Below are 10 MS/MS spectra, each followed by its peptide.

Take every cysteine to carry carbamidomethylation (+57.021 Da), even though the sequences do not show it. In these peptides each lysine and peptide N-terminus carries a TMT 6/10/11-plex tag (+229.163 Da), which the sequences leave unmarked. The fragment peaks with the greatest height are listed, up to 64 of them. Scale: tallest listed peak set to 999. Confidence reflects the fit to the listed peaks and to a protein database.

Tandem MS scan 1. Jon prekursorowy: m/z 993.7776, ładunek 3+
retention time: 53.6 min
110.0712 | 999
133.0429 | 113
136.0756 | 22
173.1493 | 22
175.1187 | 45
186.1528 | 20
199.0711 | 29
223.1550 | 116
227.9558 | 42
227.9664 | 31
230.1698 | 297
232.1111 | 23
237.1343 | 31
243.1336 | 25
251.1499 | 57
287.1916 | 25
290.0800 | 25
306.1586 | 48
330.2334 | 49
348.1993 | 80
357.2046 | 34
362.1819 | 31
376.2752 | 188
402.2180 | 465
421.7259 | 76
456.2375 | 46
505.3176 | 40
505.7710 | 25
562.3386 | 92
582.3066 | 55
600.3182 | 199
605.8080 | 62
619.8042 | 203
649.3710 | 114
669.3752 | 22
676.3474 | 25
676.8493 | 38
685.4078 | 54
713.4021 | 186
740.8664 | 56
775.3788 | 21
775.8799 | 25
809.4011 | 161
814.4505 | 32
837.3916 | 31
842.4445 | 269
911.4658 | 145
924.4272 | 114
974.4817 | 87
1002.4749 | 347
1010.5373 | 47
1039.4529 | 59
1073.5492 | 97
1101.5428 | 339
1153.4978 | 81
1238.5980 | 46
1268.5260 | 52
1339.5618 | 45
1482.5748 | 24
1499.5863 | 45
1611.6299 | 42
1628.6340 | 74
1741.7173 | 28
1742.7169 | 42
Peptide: GDPTIECVHIECADNDDCSGEK
P(correct): 99%
Alternative assignments: none
Modified residues: only the fixed ones | Elemental formula: C114[13C]8H193N31[15N]2O47S3 | Monoisotopic mass: 2978.3098 Da | Cleavages seen: 20 of 21 | Order not shown by the fragments: P3-T4
Ion assignments: 376.2752: y(1) | 505.3176: y(2) | 562.3386: y(3) | 649.3710: y(4) | 809.4011: y(5) | 924.4272: y(6) | 1039.4529: y(7) | 1153.4978: y(8) | 1268.5260: y(9) | 1339.5618: y(10) | 1499.5863: y(11) | 1628.6340: y(12) | 1741.7173: y(13) | 287.1916: b(1) | 402.2180: b(2) | 600.3182: b(4) | 713.4021: b(5) | 842.4445: b(6) | 1002.4749: b(7) | 1101.5428: b(8) | 1238.5980: b(9) | 619.8042: b(9)^2 | 676.3474: b(10)^2 | 740.8664: b(11)^2 | 1482.5748: y(11)-17 | 582.3066: b(4)-18 | 685.4078: a(5) | 814.4505: a(6) | 974.4817: a(7) | 1073.5492: a(8) | 223.1550: internal HI-28 | 237.1343: internal VH | 243.1336: internal IE | 251.1499: internal HI | 290.0800: internal EC | 110.0712: imm H | 133.0429: imm C(cam) | 230.1698: whole tag | 676.8493: b(10)^2 M+1 | 1742.7169: y(13) M+1

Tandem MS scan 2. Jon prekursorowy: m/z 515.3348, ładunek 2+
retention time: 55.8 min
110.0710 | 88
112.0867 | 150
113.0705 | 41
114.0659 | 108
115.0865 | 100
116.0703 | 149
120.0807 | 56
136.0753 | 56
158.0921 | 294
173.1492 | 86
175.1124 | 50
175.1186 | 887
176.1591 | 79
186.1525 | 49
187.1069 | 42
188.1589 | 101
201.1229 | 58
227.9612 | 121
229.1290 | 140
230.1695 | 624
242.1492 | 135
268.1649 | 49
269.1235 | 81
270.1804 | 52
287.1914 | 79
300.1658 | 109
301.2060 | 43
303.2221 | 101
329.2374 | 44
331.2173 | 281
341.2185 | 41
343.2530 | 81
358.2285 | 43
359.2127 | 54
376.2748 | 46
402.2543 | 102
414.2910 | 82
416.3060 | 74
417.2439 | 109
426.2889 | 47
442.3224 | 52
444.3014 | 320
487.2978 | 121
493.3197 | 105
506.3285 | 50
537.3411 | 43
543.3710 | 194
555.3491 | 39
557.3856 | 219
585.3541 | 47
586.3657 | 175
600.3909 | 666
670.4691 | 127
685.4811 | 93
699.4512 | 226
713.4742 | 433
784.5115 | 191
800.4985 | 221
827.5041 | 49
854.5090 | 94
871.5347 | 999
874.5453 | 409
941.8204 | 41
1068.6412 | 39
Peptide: TLVGLAAR
P(correct): 99%
Alternative assignments: none
Modified residues: only the fixed ones | Elemental formula: C43[13C]4H85N12[15N]O12 | Monoisotopic mass: 1028.6545 Da | Cleavages seen: 7 of 7 | Order not shown by the fragments: none
Ion assignments: 175.1186: y(1) | 487.2978: y(5) | 586.3657: y(6) | 699.4512: y(7) | 331.2173: b(1) | 444.3014: b(2) | 543.3710: b(3) | 600.3909: b(4) | 713.4742: b(5) | 784.5115: b(6) | 158.0921: y(1)-17 | 229.1290: y(2)-17 | 300.1658: y(3)-17 | 426.2889: b(2)-18 | 303.2221: a(1) | 416.3060: a(2) | 685.4811: a(5) | 506.3285: p-18^2 | 242.1492: internal GLA | 270.1804: internal LVG | 341.2185: internal VGLA | 112.0867: imm R-17 | 230.1695: whole tag

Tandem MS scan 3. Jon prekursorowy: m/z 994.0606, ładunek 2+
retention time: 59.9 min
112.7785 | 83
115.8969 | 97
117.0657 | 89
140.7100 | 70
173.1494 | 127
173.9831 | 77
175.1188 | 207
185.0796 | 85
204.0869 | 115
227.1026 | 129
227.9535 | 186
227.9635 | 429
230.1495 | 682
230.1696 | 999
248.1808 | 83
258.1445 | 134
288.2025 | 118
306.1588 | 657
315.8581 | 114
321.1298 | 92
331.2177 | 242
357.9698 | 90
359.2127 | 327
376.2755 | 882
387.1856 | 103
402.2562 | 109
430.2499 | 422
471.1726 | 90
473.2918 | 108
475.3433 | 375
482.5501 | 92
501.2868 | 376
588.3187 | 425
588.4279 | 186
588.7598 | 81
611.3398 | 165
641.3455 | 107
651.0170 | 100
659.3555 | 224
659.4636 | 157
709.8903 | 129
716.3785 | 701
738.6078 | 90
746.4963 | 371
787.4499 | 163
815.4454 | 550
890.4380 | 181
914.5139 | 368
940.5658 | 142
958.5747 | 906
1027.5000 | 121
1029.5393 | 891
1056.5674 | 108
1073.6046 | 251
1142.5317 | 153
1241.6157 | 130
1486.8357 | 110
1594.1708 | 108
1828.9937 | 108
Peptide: EAASAGVVDPDSALVK
P(correct): 99%
Alternative assignments: none
Modified residues: only the fixed ones | Elemental formula: C81[13C]8H149N19[15N]2O29 | Monoisotopic mass: 1986.1039 Da | Cleavages seen: 14 of 15 | Order not shown by the fragments: P10-D11
Ion assignments: 376.2755: y(1) | 475.3433: y(2) | 588.4279: y(3) | 659.4636: y(4) | 746.4963: y(5) | 958.5747: y(7) | 1073.6046: y(8) | 1486.8357: y(13) | 359.2127: b(1) | 430.2499: b(2) | 501.2868: b(3) | 588.3187: b(4) | 659.3555: b(5) | 716.3785: b(6) | 815.4454: b(7) | 914.5139: b(8) | 1029.5393: b(9) | 1241.6157: b(11) | 940.5658: y(7)-18 | 1056.5674: y(8)-17 | 641.3455: b(5)-18 | 331.2177: a(1) | 402.2562: a(2) | 473.2918: a(3) | 787.4499: a(7) | 387.1856: internal DSAL | 230.1696: whole tag

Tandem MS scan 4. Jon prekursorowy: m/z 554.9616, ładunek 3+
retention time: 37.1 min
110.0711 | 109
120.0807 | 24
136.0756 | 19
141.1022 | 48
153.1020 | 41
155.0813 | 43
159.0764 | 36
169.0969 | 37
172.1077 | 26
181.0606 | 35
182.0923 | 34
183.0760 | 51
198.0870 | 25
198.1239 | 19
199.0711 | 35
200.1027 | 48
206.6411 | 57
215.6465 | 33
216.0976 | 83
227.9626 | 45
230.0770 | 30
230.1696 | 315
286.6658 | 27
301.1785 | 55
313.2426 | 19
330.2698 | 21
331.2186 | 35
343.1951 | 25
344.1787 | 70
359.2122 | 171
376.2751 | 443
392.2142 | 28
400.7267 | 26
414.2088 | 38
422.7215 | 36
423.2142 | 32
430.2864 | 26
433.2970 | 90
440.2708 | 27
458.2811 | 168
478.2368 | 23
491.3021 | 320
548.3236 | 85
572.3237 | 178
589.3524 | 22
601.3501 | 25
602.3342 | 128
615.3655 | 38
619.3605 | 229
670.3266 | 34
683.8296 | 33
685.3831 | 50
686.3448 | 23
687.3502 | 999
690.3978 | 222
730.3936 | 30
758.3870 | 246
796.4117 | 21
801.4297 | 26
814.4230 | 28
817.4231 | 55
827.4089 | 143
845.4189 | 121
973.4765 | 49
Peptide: EVNDASQAQDK
P(correct): 99%
Alternative assignments: none
Modified residues: only the fixed ones | Elemental formula: C63[13C]8H117N17[15N]2O26 | Monoisotopic mass: 1661.8626 Da | Cleavages seen: 10 of 10 | Order not shown by the fragments: none
Ion assignments: 376.2751: y(1) | 491.3021: y(2) | 619.3605: y(3) | 690.3978: y(4) | 359.2122: b(1) | 458.2811: b(2) | 572.3237: b(3) | 687.3502: b(4) | 758.3870: b(5) | 845.4189: b(6) | 973.4765: b(7) | 601.3501: y(3)-18 | 602.3342: y(3)-17 | 301.1785: y(3)-18^2 | 801.4297: y(5)-17 | 400.7267: y(5)-18^2 | 440.2708: b(2)-18 | 670.3266: b(4)-17 | 827.4089: b(6)-18 | 331.2186: a(1) | 430.2864: a(2) | 730.3936: a(5) | 817.4231: a(6) | 159.0764: internal AS | 172.1077: internal QA-28 | 198.0870: internal SQ-18 | 200.1027: internal QA | 216.0976: internal SQ | 230.0770: internal ND | 230.1696: whole tag

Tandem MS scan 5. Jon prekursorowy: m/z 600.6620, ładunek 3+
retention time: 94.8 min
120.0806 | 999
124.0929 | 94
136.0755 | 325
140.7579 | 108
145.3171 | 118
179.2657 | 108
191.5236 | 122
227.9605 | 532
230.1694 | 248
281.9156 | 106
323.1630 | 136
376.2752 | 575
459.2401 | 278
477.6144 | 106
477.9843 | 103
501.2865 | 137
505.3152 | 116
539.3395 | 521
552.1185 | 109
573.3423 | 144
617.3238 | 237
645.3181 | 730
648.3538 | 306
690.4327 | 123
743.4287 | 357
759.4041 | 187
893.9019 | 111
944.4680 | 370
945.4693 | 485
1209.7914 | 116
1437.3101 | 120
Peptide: DNWIADLGFYK
P(correct): 99%
Alternative assignments: none
Modified residues: only the fixed ones | Elemental formula: C80[13C]8H128N16[15N]2O22 | Monoisotopic mass: 1798.9660 Da | Cleavages seen: 6 of 10 | Order not shown by the fragments: D1-N2, I4-D6, G8-F9
Ion assignments: 376.2752: y(1) | 539.3395: y(2) | 743.4287: y(4) | 459.2401: b(2) | 645.3181: b(3) | 944.4680: b(6) | 617.3238: a(3) | 120.0806: imm F | 136.0755: imm Y | 230.1694: whole tag

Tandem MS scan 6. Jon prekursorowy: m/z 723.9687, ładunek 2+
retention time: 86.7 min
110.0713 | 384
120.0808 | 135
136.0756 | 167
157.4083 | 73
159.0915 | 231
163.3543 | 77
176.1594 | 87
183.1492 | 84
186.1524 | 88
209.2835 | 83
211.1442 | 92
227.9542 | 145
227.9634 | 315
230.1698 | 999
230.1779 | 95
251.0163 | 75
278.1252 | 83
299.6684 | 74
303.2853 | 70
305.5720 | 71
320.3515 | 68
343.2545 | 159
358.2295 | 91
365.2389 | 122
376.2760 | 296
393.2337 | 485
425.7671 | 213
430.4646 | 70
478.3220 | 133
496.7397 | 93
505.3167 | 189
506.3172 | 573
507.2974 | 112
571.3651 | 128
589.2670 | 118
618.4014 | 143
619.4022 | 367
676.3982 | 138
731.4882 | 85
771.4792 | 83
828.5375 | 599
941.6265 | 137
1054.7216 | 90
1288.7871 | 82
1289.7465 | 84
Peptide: YLLPLIEK
P(correct): 99%
Alternative assignments: none
Modified residues: only the fixed ones | Elemental formula: C65[13C]8H121N11[15N]2O16 | Monoisotopic mass: 1445.9263 Da | Cleavages seen: 7 of 7 | Order not shown by the fragments: none
Ion assignments: 376.2760: y(1) | 505.3167: y(2) | 618.4014: y(3) | 731.4882: y(4) | 828.5375: y(5) | 941.6265: y(6) | 1054.7216: y(7) | 393.2337: b(1) | 506.3172: b(2) | 619.4022: b(3) | 365.2389: a(1) | 478.3220: a(2) | 183.1492: internal LP-28 | 211.1442: internal LP | 136.0756: imm Y | 230.1698: whole tag

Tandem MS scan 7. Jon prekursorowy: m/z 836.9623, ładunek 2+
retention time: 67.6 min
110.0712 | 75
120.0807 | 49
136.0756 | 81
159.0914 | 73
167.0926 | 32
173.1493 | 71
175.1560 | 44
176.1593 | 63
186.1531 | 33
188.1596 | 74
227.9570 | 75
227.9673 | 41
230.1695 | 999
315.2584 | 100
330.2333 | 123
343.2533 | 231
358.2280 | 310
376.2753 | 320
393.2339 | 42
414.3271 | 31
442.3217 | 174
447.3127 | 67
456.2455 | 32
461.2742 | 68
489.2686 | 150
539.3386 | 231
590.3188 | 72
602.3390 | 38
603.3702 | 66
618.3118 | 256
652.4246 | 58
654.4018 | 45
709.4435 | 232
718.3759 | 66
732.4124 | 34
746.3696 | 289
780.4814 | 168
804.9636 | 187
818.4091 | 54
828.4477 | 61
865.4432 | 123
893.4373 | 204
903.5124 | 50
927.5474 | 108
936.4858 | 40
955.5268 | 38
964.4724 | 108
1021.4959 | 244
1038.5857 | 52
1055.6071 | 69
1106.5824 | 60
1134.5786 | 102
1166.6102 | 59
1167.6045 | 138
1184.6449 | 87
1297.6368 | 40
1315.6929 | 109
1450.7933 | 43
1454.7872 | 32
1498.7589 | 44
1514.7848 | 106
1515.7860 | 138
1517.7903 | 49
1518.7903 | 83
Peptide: QMEQFAGIYK
P(correct): 99%
Alternative assignments: none
Modified residues: only the fixed ones | Elemental formula: C71[13C]8H123N15[15N]2O20S | Monoisotopic mass: 1671.9060 Da | Cleavages seen: 9 of 9 | Order not shown by the fragments: none
Ion assignments: 376.2753: y(1) | 539.3386: y(2) | 652.4246: y(3) | 709.4435: y(4) | 780.4814: y(5) | 927.5474: y(6) | 1055.6071: y(7) | 1184.6449: y(8) | 1315.6929: y(9) | 358.2280: b(1) | 489.2686: b(2) | 618.3118: b(3) | 746.3696: b(4) | 893.4373: b(5) | 964.4724: b(6) | 1021.4959: b(7) | 1134.5786: b(8) | 1297.6368: b(9) | 1038.5857: y(7)-17 | 330.2333: a(1) | 461.2742: a(2) | 590.3188: a(3) | 718.3759: a(4) | 865.4432: a(5) | 936.4858: a(6) | 1106.5824: a(8) | 828.4477: p-17^2 | 120.0807: imm F | 136.0756: imm Y | 230.1695: whole tag

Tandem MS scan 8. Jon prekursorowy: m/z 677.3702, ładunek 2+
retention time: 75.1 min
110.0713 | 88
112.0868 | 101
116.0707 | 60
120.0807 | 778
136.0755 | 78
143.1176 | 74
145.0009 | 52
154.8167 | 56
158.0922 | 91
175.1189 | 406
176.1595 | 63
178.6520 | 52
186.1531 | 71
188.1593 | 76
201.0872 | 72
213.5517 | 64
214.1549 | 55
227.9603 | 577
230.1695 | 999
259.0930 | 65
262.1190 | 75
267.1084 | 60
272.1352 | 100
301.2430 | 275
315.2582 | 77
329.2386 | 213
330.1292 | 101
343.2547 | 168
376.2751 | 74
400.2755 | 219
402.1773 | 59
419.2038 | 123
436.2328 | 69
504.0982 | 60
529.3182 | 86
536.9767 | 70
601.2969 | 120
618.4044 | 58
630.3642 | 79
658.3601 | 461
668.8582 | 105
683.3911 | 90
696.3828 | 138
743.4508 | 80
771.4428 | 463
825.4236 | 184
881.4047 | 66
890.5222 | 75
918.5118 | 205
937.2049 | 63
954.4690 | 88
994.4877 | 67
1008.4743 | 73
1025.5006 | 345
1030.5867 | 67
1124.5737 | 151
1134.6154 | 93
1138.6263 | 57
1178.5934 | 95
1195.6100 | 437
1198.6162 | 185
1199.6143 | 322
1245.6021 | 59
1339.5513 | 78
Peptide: VAEELFFNR
P(correct): 99%
Alternative assignments: none
Modified residues: only the fixed ones | Elemental formula: C60[13C]4H97N14[15N]O17 | Monoisotopic mass: 1352.7291 Da | Cleavages seen: 7 of 8 | Order not shown by the fragments: F7-N8
Ion assignments: 175.1189: y(1) | 436.2328: y(3) | 696.3828: y(5) | 825.4236: y(6) | 954.4690: y(7) | 1025.5006: y(8) | 329.2386: b(1) | 400.2755: b(2) | 529.3182: b(3) | 658.3601: b(4) | 771.4428: b(5) | 918.5118: b(6) | 158.0922: y(1)-17 | 272.1352: y(2)-17 | 419.2038: y(3)-17 | 1008.4743: y(8)-17 | 301.2430: a(1) | 630.3642: a(4) | 743.4508: a(5) | 890.5222: a(6) | 668.8582: p-17^2 | 201.0872: internal AE | 259.0930: internal EE | 262.1190: internal FN | 330.1292: internal AEE | 112.0868: imm R-17 | 120.0807: imm F | 230.1695: whole tag

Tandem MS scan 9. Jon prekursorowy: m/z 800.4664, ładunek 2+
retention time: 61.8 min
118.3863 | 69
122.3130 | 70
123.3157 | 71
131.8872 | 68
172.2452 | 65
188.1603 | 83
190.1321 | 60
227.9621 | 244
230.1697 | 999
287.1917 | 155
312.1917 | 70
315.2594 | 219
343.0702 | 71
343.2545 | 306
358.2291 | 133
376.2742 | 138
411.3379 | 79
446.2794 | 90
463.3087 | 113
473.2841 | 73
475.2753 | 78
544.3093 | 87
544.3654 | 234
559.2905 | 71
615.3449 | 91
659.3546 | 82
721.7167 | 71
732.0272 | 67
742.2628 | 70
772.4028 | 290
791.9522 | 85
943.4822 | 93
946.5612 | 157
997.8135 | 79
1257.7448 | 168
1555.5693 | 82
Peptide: QWAEQALPAK
P(correct): 99%
Alternative assignments: none
Modified residues: only the fixed ones | Elemental formula: C68[13C]8H120N16[15N]2O19 | Monoisotopic mass: 1598.9186 Da | Cleavages seen: 6 of 9 | Order not shown by the fragments: E4-A6, P8-A9
Ion assignments: 376.2742: y(1) | 544.3654: y(3) | 358.2291: b(1) | 544.3093: b(2) | 615.3449: b(3) | 943.4822: b(6) | 791.9522: p-17^2 | 230.1697: whole tag

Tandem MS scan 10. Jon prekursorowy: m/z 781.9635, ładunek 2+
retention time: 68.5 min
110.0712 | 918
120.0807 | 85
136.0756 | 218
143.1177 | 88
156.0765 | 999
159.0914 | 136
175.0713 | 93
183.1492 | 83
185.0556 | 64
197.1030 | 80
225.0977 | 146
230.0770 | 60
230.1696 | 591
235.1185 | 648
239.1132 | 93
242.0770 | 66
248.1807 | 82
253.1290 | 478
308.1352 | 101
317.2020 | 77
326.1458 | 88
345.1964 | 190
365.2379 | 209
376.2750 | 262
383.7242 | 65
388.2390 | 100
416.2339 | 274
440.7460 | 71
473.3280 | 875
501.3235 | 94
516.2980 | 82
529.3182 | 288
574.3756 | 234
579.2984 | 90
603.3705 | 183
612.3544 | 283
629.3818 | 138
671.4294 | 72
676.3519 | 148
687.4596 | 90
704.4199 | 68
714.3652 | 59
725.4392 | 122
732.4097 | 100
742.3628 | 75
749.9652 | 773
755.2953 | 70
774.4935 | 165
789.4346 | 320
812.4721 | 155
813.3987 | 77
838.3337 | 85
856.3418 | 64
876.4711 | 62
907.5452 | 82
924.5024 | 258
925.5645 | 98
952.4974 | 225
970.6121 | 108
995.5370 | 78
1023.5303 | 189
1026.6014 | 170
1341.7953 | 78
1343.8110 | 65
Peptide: DALM(ox)ISLTPK
P(correct): 99%
Alternative assignments: none
Modified residues: oxidation on M4 | Elemental formula: C64[13C]8H125N13[15N]2O20S | Monoisotopic mass: 1561.9155 Da | Cleavages seen: 9 of 9 | Order not shown by the fragments: none
Ion assignments: 376.2750: y(1) | 473.3280: y(2) | 574.3756: y(3) | 687.4596: y(4) | 774.4935: y(5) | 345.1964: b(1) | 416.2339: b(2) | 529.3182: b(3) | 676.3519: b(4) | 789.4346: b(5) | 876.4711: b(6) | 970.6121: y(7)-64 | 612.3544: b(4)-64 | 725.4392: b(5)-64 | 812.4721: b(6)-64 | 1026.6014: b(8)-64 | 317.2020: a(1) | 388.2390: a(2) | 501.3235: a(3) | 749.9652: p-64^2 | 230.1696: whole tag

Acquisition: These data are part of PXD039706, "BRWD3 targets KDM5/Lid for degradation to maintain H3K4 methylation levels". Taxonomy: Drosophila melanogaster. Recorded for this sample: material: embryos; time: 18-24 h after egg laying; extract: anti-HA immunoprecipitation; mixed conditions: BRWD3-HA IP and Oregon-R control IP, 3 replicates each. Protein cleavage by trypsin. Spectra from Orbitrap Fusion, fragmentation method HCD.